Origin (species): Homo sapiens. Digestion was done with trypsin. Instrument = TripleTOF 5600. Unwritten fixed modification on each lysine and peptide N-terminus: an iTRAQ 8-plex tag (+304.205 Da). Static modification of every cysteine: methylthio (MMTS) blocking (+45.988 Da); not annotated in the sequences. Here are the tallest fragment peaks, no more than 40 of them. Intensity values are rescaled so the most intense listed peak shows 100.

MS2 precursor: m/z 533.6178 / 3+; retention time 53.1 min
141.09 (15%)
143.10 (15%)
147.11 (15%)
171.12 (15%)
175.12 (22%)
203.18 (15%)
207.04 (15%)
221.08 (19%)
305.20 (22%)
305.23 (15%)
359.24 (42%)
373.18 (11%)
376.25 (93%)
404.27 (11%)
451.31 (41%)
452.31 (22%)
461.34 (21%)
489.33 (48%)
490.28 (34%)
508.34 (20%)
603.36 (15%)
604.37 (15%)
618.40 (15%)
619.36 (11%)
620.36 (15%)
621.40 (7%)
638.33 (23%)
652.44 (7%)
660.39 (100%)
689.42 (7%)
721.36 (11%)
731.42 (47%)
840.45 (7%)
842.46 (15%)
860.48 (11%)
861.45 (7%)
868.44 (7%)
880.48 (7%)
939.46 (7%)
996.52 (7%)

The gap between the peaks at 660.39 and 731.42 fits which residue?
Delta = 71.03; match: alanine (A) (residue mass 71.04).

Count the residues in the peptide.
Residue count: 12.

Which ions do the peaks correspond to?
359.24 -> y3 +ALR | 490.28 -> y4 +M | 603.36 -> y5 +L | 660.39 -> y6 +G | 731.42 -> y7 +A | 376.25 -> b1 +A | 489.33 -> b2 +I | 638.33 -> b3 +C | 868.44 -> b5 +TE | 939.46 -> b6 +A | 842.46 -> y8-H2O | 721.36 -> b4-H2O | 461.34 -> a2

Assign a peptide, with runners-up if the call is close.
AICTEAGLMALR
Conf.: confident
Runners-up: none

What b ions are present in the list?
b1, b2, b3, b5 and b6.

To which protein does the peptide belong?
26S proteasome regulatory subunit 4 (PSMC1, P62191), residues 397 to 408.

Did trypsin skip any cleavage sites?
Zero missed sites.

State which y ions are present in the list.
y3, y4, y5, y6 and y7.